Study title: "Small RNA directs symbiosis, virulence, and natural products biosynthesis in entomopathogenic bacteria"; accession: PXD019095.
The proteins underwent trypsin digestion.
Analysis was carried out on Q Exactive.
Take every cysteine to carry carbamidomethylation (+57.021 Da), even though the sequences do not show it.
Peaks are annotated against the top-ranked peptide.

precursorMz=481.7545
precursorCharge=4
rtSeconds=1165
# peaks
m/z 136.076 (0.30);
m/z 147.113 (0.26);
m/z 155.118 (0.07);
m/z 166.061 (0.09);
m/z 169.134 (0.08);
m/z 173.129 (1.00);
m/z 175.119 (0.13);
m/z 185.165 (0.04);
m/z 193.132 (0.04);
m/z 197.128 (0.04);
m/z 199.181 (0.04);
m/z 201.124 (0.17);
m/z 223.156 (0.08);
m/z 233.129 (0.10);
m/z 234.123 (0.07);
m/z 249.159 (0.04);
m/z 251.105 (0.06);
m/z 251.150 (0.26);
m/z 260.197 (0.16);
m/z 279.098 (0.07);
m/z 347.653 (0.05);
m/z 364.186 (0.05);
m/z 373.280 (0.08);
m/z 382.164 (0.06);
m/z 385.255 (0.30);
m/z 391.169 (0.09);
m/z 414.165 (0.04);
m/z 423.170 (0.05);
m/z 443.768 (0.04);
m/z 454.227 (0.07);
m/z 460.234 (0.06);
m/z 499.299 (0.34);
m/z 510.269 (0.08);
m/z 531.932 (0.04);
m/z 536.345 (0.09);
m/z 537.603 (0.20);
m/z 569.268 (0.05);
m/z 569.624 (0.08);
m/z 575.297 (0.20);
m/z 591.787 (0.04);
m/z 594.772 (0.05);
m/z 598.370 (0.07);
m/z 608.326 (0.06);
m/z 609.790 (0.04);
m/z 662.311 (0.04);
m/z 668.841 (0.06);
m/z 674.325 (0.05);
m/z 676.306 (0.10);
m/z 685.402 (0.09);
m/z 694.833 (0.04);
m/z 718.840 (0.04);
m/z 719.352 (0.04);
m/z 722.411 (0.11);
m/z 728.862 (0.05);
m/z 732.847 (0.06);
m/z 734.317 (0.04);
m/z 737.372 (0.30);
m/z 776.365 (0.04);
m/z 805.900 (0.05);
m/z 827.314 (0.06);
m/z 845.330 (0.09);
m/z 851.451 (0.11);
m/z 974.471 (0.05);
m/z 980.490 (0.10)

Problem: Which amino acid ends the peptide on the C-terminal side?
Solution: Lysine, K.

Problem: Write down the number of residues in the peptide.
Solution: It has 16 residues.

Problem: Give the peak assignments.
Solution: 147.113: y1 +K, 260.197: y2 +L, 373.280: y3 +L, 536.345: y4 +Y, 722.411: y6 +GE, 851.451: y7 +E, 980.490: y8 +E, 668.841: y11++ +NNK, 737.372: y12++ +H, 805.900: y13++ +H, 537.603: y13+++, 575.297: y14+++ +L, 608.326: y15+++ +V, 201.124: b2 +TV, 694.833: b12++, 776.365: b13++ +Y, 728.862: y12-NH3++, 173.129: a2, 223.156: internal-LH-CO, 251.150: internal-LH, 136.076: immonium Y

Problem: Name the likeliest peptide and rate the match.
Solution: TVLHHNNKEEGEYLLK [99%]
Further peaks fit a co-eluting peptide: M[+15.9949]LAHCESVNPIR (3+, m/z 481.57): 175.119: y1, 385.255: y3, 499.299: y4, 598.370: y5, 685.402: y6, 845.330: b7, 974.471: y8